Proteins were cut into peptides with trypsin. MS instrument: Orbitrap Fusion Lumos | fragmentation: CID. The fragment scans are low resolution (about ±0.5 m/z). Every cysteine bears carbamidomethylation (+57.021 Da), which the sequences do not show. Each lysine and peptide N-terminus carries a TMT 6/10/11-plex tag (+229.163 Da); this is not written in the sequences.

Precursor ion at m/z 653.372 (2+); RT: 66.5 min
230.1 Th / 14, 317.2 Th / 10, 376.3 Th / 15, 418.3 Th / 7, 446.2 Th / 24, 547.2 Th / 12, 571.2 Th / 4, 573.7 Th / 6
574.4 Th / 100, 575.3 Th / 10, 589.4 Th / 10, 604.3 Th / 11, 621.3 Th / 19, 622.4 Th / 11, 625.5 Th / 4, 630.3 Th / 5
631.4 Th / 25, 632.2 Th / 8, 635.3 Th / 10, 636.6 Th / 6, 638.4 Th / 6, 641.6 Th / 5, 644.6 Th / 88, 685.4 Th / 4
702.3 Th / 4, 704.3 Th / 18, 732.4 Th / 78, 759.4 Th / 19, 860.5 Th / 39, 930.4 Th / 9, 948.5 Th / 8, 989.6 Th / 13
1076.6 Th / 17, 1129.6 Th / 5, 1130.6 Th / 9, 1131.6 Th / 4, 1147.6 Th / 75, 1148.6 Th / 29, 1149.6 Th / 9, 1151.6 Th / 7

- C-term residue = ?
  It is lysine (K).

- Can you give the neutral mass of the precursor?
  Result 1304.729 Da; calc: (m/z − 1.00728) × 2.

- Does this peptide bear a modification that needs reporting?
  Modifications to report: none.

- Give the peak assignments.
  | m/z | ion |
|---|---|
| 376.3 | y1 |
| 574.4 | y3 |
| 702.3 | y4 |
| 759.4 | y5 |
| 860.5 | y6 |
| 989.6 | y7 |
| 317.2 | b1 |
| 446.2 | b2 |
| 547.2 | b3 |
| 604.3 | b4 |
| 732.4 | b5 |
| 930.4 | b7 |
| 685.4 | y4-NH3 |
| 418.3 | a2 |
| 704.3 | a5 |
| 644.6 | precursor-H2O^2+ |
| 575.3 | y3 iso1 |

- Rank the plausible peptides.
  1) SETGQPTK (very high, 99%)